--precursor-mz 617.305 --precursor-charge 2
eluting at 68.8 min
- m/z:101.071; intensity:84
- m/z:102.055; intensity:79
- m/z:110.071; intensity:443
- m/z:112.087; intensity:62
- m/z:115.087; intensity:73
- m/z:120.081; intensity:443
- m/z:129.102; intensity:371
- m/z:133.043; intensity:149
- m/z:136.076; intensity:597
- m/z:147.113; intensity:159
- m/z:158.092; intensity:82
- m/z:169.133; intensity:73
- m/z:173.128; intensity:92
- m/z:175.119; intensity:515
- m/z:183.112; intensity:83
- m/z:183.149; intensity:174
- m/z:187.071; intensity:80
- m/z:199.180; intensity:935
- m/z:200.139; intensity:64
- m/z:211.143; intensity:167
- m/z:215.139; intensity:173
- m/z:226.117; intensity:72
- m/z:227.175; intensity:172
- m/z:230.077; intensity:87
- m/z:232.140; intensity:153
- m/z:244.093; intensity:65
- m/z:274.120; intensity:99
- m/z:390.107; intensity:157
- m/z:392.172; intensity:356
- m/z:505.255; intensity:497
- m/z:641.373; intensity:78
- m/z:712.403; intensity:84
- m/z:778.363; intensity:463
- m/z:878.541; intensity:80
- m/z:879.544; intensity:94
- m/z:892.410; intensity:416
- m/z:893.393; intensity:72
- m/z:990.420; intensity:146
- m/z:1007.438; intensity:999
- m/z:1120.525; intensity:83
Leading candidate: LIN(deam)NC(cam)LIC(cam)GR
Assignment confidence: 85%
Alternatives: LINN(deam)C(cam)LIC(cam)GR, 15%
Chemical formula: C50H88N16O16S2 | Explained intensity: 59% | Bonds covered: 8 of 9 | Protein's organism: Homo sapiens | Observed mass: 1232.595 Da
Peak identities (best match): imm R-NH3 112.09; imm C(cam) 133.04; y1-NH3 158.09; y1 175.12; a2 199.18; b2 227.18; int(N(deam)N) 230.08; y2 232.14; int(C(cam)L) 274.12; int(N(deam)NC(cam)) 390.11; y3 392.17; y4 505.26; y6 778.36; y7 892.41; y8-NH3 990.42; y8 1007.44; y9 1120.53

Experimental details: This one is from Homo sapiens. Sample conditions: strain: HUVEC (primary human umbilical vein endothelial cells); material: endothelial cells; treatment: interleukin 1-beta; extract: nuclear protein fraction; method: label-free DDA, Q Exactive. Digestion was done with trypsin. Fragmentation was done with HCD.